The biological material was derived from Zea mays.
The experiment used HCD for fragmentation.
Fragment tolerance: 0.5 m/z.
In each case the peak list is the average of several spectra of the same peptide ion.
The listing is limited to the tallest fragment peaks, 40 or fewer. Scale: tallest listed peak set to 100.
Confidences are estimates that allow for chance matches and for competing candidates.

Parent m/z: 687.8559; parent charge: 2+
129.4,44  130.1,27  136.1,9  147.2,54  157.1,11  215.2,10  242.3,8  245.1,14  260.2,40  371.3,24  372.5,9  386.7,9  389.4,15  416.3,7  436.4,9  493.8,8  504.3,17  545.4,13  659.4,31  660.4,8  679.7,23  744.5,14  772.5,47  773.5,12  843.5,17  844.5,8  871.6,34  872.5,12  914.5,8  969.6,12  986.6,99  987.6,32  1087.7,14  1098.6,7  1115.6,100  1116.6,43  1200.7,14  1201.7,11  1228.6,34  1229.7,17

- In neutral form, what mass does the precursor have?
  1373.697 Da = 2 × (m/z − 1.00728).

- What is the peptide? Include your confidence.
  - RQMENLVDELK	99%

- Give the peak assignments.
  130.1 (y1-NH3), 147.2 (y1), 242.3 (y2-H2O), 260.2 (y2), 371.3 (y3-H2O), 389.4 (y3), 416.3 (b3), 436.4 (b7++), 493.8 (b8++), 504.3 (y4), 545.4 (b4), 659.4 (b5), 660.4 (b5 M+1), 772.5 (b6), 773.5 (b6 M+1), 843.5 (a7), 871.6 (b7), 872.5 (b7 M+1), 986.6 (b8), 987.6 (b8 M+1), 1098.6 (b9-NH3), 1115.6 (b9), 1116.6 (b9 M+1), 1200.7 (y10-H2O or a10), 1228.6 (b10), 1229.7 (b10 M+1)